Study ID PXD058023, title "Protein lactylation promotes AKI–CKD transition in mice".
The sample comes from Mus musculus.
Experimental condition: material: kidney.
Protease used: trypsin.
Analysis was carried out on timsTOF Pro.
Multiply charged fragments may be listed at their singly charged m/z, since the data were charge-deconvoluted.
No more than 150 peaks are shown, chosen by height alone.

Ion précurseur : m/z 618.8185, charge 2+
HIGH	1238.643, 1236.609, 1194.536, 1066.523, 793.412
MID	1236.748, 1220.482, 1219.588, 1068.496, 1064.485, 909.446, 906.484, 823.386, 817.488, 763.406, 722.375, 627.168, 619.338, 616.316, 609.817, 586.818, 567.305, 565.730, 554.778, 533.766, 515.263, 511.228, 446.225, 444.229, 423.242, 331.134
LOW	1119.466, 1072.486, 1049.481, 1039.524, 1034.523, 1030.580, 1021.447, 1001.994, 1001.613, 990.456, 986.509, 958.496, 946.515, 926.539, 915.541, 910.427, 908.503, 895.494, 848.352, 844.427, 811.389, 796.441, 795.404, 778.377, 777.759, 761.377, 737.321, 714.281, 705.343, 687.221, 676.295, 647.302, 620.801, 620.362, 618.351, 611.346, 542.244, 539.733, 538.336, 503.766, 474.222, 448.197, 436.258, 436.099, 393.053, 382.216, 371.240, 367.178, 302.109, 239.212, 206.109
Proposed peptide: VAC[+57.0215]IAMEKTK[+86.0368] - 25%; VAC[+57.0215]IAMEK[+86.0368]TK - 15%
Too few site-determining ions to place the modification firmly.
Labelled peaks (best match): 722.375 -> y5, 793.412 -> y6, 1066.523 -> y8, 533.766 -> y8++, 444.229 -> b4, 515.263 -> b5, 705.343 -> y5-NH3, 609.817 -> p-H2O++